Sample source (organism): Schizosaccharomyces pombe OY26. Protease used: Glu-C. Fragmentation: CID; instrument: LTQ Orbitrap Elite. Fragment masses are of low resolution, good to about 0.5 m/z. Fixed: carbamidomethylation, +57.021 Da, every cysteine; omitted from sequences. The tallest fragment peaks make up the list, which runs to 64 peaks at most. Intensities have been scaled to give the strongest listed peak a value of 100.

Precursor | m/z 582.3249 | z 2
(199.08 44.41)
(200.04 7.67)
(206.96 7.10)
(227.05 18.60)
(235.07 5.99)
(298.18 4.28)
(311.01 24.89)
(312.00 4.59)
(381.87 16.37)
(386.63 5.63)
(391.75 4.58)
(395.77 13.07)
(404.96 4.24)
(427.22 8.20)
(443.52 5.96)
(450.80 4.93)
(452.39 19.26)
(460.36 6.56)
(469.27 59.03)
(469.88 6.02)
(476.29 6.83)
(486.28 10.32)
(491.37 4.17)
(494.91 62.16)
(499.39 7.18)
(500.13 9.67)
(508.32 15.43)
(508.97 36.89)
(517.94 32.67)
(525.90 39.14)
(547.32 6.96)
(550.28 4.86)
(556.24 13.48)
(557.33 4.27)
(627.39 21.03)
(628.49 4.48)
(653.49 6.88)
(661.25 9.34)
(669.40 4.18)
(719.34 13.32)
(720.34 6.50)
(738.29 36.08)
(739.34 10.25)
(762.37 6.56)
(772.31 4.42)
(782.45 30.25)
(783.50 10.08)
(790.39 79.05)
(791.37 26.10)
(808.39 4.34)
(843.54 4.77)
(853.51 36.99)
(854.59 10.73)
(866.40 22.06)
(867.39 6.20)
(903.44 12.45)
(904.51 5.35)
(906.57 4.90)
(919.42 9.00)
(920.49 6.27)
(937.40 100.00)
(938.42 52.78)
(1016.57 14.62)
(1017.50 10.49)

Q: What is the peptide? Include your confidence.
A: LIAKRAEAYE (0.99)

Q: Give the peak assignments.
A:
a2+	199.08
b2+	227.05
b3+	298.18
y2+	311.01
b8++	427.22
y8++	469.27
b9++	508.97
y9++	525.90
b6+	653.49
y6+	738.29
y6+ 13C	739.34
b7+	782.45
b7+ 13C	783.50
b8+	853.51
b8+ 13C	854.59
y7+	866.40
y7+ 13C	867.39
y8-H2O+	919.42
y8+	937.40
y8+ 13C	938.42
b9+	1016.57
b9+ 13C	1017.50

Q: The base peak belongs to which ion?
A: Identity of m/z 937.40: y8+ - the last 8 residues (AKRAEAYE), charge 1+.

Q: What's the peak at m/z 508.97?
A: For m/z 508.97, the assignment is b9++: the first 9 residues (LIAKRAEAY), charge 2+.

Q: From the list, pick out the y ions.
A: y2, y6, y7, y8 and y9.